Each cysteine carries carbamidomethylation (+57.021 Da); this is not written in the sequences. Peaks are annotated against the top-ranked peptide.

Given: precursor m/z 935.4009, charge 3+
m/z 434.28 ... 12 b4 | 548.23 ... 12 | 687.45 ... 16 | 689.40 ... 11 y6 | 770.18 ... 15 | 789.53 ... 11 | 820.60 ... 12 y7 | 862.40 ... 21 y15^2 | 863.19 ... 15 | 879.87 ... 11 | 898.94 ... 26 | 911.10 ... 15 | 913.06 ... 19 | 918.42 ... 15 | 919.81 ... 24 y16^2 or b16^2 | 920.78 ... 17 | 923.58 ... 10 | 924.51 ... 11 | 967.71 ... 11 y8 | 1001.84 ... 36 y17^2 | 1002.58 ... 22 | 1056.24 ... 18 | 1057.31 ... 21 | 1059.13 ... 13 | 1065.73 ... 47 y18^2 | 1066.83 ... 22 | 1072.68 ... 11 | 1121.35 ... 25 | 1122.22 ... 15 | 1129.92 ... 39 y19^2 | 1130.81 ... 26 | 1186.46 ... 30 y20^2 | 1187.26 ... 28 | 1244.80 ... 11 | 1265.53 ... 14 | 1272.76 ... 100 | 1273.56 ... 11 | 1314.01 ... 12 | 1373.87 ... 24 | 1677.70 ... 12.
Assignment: CTGDLQQYDSVAHCMAFMQSLDAR
Conf.: 90%
PTMs: only the fixed ones | Formula: C115H178N34O40S4 | Intensity explained: 30% | Bond coverage: 8 of 23 | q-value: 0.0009 | Organism: Acanthamoeba castellanii | Neutral mass: 2803.181 Da | Order not shown by the fragments: C1-D4, Y8-D9, S10-A16, Q19-R24

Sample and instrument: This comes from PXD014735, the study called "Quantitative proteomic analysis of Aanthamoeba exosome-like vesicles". The sample was sourced from Acanthamoeba castellanii. EVs isolated from cell-free PYG culture medium by centrifugation and exosome isolation reagent; 10 µg protein reduced, alkylated, trypsin digested in solution, desalted; nanoLC-LTQ-Orbitrap, CID, label-free. Sample details: strain: ATCC 30010; material: extracellular vesicles from culture supernatant; medium: PYG medium (proteose peptone yeast extract glucose); extract: exosome-like vesicle protein, trypsin digest, desalted. Proteins were subjected to digestion with trypsin. The spectra come from LTQ Orbitrap, and fragmentation was by CID. Fragment tolerance: 0.5 m/z.